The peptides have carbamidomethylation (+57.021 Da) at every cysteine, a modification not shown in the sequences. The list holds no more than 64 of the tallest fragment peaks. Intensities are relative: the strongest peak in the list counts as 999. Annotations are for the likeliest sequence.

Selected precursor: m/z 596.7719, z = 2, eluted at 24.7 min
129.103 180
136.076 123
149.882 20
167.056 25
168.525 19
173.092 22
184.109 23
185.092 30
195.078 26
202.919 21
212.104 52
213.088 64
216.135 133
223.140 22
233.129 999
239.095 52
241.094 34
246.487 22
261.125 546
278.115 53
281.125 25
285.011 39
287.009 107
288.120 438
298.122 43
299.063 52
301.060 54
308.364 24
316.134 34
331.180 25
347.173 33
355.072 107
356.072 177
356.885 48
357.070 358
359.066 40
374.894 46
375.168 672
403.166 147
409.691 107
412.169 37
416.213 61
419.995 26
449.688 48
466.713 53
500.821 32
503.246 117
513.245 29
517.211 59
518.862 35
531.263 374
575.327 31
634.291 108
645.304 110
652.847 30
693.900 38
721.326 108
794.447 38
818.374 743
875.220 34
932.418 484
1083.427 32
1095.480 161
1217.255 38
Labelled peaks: 136.076 [imm(Y)], 184.109 [internal NP-CO], 185.092 [internal PS], 212.104 [internal NP], 213.088 [internal PD], 216.135 [internal SK], 233.129 [a2], 261.125 [b2], 278.115 [internal YN], 288.120 [y3], 298.122 [internal PSM-H2O], 316.134 [internal PSM], 347.173 [a3], 375.168 [b3], 403.166 [internal PSMS], 409.691 [y8 2+], 416.213 [y4], 466.713 [y9 2+], 503.246 [y5], 531.263 [internal PSMSK], 634.291 [y6], 721.326 [y7], 818.374 [y8], 932.418 [y9], 1095.480 [y10]
Proposed sequence: PYNPSMSKPDG [99%]
PTMs: none
Calculated mass: 1191.5230 Da
Mass error: +5.2 ppm
Intensity explained: 73%
Cleavages seen: 8 of 10
Protein match: Betaine--homocysteine S-methyltransferase 1 (BHMT, Q93088)
Position in protein: 362-372
Organism: Homo sapiens
Residues the ladder does not order: P9-G11

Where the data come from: The material is from Homo sapiens. Fragmentation was done with HCD.